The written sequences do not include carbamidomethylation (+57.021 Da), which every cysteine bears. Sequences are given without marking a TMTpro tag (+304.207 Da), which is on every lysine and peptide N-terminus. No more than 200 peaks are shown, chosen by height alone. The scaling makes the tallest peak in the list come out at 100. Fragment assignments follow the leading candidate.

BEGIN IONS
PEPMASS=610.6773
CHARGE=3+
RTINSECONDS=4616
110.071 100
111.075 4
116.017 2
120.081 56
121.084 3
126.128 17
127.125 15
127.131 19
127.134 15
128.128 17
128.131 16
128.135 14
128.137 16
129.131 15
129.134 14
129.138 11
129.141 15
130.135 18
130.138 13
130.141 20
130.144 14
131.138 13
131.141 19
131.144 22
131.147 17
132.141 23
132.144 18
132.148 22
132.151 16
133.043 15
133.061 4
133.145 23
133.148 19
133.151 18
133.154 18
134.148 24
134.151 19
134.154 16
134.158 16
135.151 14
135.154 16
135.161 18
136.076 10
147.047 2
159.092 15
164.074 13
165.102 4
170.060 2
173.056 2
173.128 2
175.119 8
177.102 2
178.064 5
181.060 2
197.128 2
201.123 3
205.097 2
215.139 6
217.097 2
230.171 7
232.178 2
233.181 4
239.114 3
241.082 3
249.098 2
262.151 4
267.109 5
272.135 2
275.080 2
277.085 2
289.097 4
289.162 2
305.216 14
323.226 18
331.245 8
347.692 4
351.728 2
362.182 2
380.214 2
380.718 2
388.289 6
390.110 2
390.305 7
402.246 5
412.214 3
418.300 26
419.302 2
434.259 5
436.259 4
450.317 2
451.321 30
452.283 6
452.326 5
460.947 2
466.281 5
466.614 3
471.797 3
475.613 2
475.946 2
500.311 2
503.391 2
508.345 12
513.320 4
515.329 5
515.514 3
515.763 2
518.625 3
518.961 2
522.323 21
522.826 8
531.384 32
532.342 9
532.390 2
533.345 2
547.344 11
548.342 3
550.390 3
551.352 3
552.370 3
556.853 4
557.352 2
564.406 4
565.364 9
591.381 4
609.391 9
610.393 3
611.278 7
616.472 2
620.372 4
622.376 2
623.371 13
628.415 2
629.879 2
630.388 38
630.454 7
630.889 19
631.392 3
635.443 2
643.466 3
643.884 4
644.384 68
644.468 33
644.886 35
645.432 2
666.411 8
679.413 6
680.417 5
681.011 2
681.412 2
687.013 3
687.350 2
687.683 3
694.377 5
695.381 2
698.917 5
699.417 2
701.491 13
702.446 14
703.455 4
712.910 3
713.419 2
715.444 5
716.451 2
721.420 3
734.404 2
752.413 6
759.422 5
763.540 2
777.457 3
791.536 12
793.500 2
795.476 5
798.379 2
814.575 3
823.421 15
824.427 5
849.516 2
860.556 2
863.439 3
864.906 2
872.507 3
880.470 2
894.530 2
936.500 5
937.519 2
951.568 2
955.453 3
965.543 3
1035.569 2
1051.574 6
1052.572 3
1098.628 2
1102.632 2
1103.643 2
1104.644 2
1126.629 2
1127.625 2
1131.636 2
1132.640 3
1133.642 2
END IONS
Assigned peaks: 451.321 = y1, 552.370 = y2, 795.476 = y4, 434.259 = b1, 547.344 = b2, 694.377 = b3, 823.421 = b4, 936.500 = b5, 1035.569 = b6, 591.381 = y3-H2O, 777.457 = y4-H2O, 759.422 = b4-CH4SO, 872.507 = b5-CH4SO, 159.092 = imm W, 305.216 = tag ion, 126.128 = tag reporter, 127.125 = tag reporter, 127.131 = tag reporter, 127.134 = tag reporter, 128.128 = tag reporter, 128.131 = tag reporter, 128.135 = tag reporter, 128.137 = tag reporter, 129.131 = tag reporter, 129.134 = tag reporter, 129.138 = tag reporter, 129.141 = tag reporter, 130.135 = tag reporter, 130.138 = tag reporter, 130.141 = tag reporter, 130.144 = tag reporter, 131.138 = tag reporter, 131.141 = tag reporter, 131.144 = tag reporter, 131.147 = tag reporter, 132.141 = tag reporter, 132.144 = tag reporter, 132.148 = tag reporter, 132.151 = tag reporter, 133.145 = tag reporter, 133.148 = tag reporter, 133.151 = tag reporter, 133.154 = tag reporter, 134.148 = tag reporter, 134.151 = tag reporter, 134.154 = tag reporter, 134.158 = tag reporter, 135.151 = tag reporter, 135.154 = tag reporter, 135.161 = tag reporter, 452.326 = y1 iso1, 548.342 = b2 iso1, 695.381 = b3 iso1, 824.427 = b4 iso1
Peptide: ELM[+15.9949]ELVWGTK (prob. 0.90)
Modified residues: oxidation on M3
Precursor mass error: -8.4 ppm
Cleavages seen: 8 of 9
Protein match: Ubiquitin carboxyl-terminal hydrolase MINDY-3 (MINDY3, Q9H8M7)
Protein positions: 7-16
Taxon: Homo sapiens
Order taken from the database: W7-G8

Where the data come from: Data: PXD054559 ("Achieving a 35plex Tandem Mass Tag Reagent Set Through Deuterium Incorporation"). Taxon: Homo sapiens. Sample conditions: material: cells. Protease used: trypsin. The experiment used HCD for fragmentation.